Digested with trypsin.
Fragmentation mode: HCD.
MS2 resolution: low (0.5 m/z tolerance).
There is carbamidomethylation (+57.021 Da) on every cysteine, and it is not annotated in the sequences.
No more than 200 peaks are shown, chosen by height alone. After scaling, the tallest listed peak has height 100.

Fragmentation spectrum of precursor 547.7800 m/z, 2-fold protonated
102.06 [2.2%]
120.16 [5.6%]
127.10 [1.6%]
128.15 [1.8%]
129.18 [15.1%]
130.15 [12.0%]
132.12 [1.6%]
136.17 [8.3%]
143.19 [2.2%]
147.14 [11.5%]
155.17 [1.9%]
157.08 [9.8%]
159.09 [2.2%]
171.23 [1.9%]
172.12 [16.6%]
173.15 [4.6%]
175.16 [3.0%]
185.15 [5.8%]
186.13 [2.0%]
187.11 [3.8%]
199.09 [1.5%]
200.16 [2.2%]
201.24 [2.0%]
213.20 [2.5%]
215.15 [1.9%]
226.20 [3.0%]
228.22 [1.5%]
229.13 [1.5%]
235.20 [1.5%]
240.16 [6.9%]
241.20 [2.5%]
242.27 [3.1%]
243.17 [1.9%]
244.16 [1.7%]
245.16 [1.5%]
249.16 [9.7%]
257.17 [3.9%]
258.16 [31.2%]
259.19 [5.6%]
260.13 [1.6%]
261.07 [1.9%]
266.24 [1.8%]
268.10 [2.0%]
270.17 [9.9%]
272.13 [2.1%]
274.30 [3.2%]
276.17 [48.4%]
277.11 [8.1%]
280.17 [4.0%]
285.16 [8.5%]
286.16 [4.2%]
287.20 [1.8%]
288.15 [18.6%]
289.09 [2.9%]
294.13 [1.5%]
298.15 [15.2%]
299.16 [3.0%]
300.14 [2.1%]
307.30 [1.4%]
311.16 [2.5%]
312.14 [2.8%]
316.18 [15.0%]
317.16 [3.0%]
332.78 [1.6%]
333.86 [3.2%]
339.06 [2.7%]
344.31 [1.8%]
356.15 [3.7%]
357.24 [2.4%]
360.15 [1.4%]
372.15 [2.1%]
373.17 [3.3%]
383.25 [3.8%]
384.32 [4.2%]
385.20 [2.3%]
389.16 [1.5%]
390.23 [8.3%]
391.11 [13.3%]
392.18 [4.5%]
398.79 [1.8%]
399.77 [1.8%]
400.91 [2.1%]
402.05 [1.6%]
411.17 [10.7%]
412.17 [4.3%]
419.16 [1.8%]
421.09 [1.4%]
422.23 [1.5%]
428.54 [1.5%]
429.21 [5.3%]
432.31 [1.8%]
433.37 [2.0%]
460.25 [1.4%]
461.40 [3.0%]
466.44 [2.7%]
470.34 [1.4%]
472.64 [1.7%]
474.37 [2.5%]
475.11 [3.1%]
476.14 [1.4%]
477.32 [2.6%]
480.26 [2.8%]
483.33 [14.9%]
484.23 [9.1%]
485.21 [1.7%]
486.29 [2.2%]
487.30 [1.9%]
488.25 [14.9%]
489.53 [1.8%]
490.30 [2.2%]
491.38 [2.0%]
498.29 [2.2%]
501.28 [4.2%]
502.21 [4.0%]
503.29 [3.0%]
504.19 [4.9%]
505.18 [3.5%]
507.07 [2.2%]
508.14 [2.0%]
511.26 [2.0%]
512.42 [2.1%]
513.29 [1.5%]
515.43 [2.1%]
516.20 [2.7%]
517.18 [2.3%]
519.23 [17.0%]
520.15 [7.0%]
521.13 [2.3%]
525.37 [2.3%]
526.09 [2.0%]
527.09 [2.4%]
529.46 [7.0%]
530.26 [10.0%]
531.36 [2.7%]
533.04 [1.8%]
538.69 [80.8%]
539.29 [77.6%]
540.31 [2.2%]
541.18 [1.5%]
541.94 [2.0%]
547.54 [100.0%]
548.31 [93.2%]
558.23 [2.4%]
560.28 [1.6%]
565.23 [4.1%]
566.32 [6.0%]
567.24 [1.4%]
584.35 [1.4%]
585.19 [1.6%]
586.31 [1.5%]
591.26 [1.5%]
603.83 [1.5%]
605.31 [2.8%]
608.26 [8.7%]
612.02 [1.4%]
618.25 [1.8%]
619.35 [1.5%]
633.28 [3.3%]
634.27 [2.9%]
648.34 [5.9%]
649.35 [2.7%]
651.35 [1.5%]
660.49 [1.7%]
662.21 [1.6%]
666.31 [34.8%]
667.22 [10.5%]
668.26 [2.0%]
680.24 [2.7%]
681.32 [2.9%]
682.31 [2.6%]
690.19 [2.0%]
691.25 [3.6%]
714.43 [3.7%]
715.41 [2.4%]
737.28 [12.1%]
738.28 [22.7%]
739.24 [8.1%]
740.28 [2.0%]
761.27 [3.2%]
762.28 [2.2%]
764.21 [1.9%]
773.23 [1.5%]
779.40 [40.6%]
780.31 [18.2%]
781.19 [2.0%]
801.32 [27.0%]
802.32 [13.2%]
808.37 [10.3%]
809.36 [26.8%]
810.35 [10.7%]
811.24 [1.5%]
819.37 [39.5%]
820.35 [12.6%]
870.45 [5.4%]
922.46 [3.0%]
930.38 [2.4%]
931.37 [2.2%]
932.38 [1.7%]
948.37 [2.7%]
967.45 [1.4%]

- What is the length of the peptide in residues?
  It has 8 residues.

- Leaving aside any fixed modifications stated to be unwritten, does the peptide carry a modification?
  None to report.

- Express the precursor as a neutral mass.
  Using (m/z − 1.00728) × 2, the mass is 1093.545 Da.

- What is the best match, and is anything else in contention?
  EWLFKDEK
Probability: 99%

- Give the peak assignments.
  y1 = 147.14, y2 = 276.17, y3 = 391.11, y4 = 519.23, y5 = 666.31, y6 = 779.40, y6(2+) = 390.23, y7(2+) = 483.33, b2 = 316.18, b3 = 429.21, b6 = 819.37, b7 = 948.37, y2-H2O = 258.16, y3-H2O = 373.17, y4-H2O = 501.28, y5-H2O = 648.34, b2-H2O = 298.15, b3-H2O = 411.17, b4-H2O = 558.23, b6-H2O = 801.32, b7-H2O = 930.38, a1 = 102.06, a2 = 288.15, prec-H2O(2+) = 538.69, W immonium = 159.09, y3 13C = 392.18, y4 13C = 520.15, y5 13C = 667.22, y6 13C = 780.31, b6 13C = 820.35

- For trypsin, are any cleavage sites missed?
  n = 1; after K5.

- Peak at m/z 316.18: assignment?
  For m/z 316.18, the assignment is b2: the first 2 residues (EW), charge 1+.

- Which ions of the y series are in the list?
  y1, y2, y3, y4, y5, y6 and y7.

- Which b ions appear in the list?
  b2, b3, b6 and b7.